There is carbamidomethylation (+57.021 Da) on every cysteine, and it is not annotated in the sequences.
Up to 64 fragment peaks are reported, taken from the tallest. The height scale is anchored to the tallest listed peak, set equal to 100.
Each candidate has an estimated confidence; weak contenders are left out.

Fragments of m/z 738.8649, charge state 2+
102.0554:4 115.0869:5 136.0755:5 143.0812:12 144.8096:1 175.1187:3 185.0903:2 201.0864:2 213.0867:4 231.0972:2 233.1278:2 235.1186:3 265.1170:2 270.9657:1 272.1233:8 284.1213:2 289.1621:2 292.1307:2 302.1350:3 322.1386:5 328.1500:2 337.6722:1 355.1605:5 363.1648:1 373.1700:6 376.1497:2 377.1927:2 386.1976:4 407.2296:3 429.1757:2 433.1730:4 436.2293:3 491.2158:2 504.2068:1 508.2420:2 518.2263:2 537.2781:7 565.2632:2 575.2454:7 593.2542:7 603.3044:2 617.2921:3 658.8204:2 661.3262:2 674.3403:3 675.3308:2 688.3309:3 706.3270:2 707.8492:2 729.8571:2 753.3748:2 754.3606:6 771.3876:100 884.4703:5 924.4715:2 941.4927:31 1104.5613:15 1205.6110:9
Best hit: AAETYGIPHTFNR
ID confidence: 0.99
Chemical formula: C66H97N19O20 | Theoretical neutral mass: 1475.7157 Da | Mass error: -0.3 ppm | Explained intensity: 88% | Bonds covered: 11 of 12 | Source protein: Glutamate-1-semialdehyde 2,1-aminomutase (hemL, A0ABM5LZJ0) | Position in protein: 340-352 | Precursor neutral mass: 1475.715 Da | Order taken from the database: none
Explained peaks: 102.06 (imm. E), 115.09 (a2), 136.08 (imm. Y), 143.08 (b2), 175.12 (y1), 201.09 (int AE), 213.09 (int ET-18), 231.10 (int ET), 235.12 (int PH), 265.12 (int TY), 272.12 (b3), 284.12 (int AET-18), 289.16 (y2), 302.14 (int AET), 322.14 (int TYG), 355.16 (b4-18), 363.16 (int TFN), 373.17 (b4), 377.19 (y6-18^2+), 386.20 (y6^2+), 436.23 (y3), 518.23 (b5-18), 537.28 (y4), 565.26 (a6), 575.25 (b6-18), 593.25 (b6), 603.30 (y10^2+), 658.82 (y11-18^2+), 674.34 (y5), 688.33 (b7-18), 729.86 (p-18^2+), 753.37 (y6-18), 754.36 (y6-17), 771.39 (y6), 884.47 (y7), 924.47 (y8-17), 941.49 (y8), 1104.56 (y9), 1205.61 (y10)

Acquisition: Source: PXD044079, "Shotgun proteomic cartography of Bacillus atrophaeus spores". The sample derives from Bacillus atrophaeus ATCC 9372. Experimental condition: strain: ATCC 9372; material: spores; extract: SDS-PAGE single band, trypsin digest. Proteolytic enzyme: trypsin. Source instrument: Q Exactive HF.